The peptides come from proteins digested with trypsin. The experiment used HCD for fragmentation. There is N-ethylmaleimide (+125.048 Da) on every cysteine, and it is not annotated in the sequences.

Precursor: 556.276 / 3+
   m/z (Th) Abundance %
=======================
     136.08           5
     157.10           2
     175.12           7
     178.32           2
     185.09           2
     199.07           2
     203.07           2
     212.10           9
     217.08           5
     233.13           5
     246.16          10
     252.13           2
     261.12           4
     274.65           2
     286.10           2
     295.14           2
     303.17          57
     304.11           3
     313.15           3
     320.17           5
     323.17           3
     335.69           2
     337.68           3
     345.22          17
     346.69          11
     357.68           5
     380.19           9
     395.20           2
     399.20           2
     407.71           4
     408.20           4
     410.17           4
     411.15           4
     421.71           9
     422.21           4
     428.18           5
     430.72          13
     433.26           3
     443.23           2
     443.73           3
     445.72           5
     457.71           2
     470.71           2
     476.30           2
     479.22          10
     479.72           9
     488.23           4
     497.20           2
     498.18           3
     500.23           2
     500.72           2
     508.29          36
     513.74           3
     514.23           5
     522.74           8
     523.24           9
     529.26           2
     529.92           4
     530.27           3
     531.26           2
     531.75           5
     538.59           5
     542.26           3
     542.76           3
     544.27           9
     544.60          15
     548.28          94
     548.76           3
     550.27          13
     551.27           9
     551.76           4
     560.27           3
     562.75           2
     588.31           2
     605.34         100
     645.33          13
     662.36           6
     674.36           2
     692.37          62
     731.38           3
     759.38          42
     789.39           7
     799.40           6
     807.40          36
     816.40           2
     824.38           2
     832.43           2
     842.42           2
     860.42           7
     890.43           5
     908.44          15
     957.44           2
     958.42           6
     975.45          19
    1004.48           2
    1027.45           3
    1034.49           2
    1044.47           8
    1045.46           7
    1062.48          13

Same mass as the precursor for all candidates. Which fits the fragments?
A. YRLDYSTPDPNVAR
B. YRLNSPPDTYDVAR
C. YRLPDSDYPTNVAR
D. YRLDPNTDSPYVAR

D fits best. How many b and y ions does each candidate match? 8 for A, 6 for B, 7 for C and 25 for D.

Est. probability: 99%
Ions assigned: y5 = 605.34 | b4 = 548.28 | y6 = 692.37 | y5^2+ = 303.17 | b6 = 759.38 | y7 = 807.40 | y4 = 508.29 | b8 = 975.45 | y3 = 345.22 | y8 = 908.44 | p-H2O^3+ = 550.27 | b5 = 645.33 | b7^2+ = 430.72 | b9 = 1062.48 | y6^2+ = 346.69 | y2 = 246.16 | b8-H2O^2+ = 479.22 | b6^2+ = 380.19 | y10-H2O^2+ = 551.27 | b8-NH3^2+ = 479.72 | b9-NH3^2+ = 523.24 | b7-H2O^2+ = 421.71 | int PN = 212.10 | b9-H2O^2+ = 522.74 | b9-H2O = 1044.47 | y1 = 175.12 | y7-H2O = 789.39 | b7 = 860.42 | b9-NH3 = 1045.46 | b8-NH3 = 958.42 | b9^2+ = 531.75 | y8-H2O = 890.43 | immonium Y = 136.08 | b2 = 320.17 | int DPNT = 428.18 | int TD = 217.08 | y8-H2O^2+ = 445.72 | int PY-CO = 233.13 | b7-NH3^2+ = 422.21 | b8^2+ = 488.23 | int PY = 261.12 | y10-NH3^2+ = 551.76 | y6-H2O^2+ = 337.68 | y10^2+ = 560.27 | a6 = 731.38 | int PNT = 313.15 | b4-H2O = 530.27 | b5^2+ = 323.17 | int TDS = 304.11 | b3 = 433.26 | int DS = 203.07 | b7-H2O = 842.42 | y5-NH3 = 588.31 | y9-H2O = 1004.48 | b8-H2O = 957.44 | int PNT-H2O = 295.14 | a9 = 1034.49 | int SP = 185.09 | y7-H2O^2+ = 395.20 | int SP-CO = 157.10 | b4-NH3 = 531.26 | a7 = 832.43 | y6-H2O = 674.36 | b4^2+ = 274.65 | int TD-H2O = 199.07 | int TDS-H2O = 286.10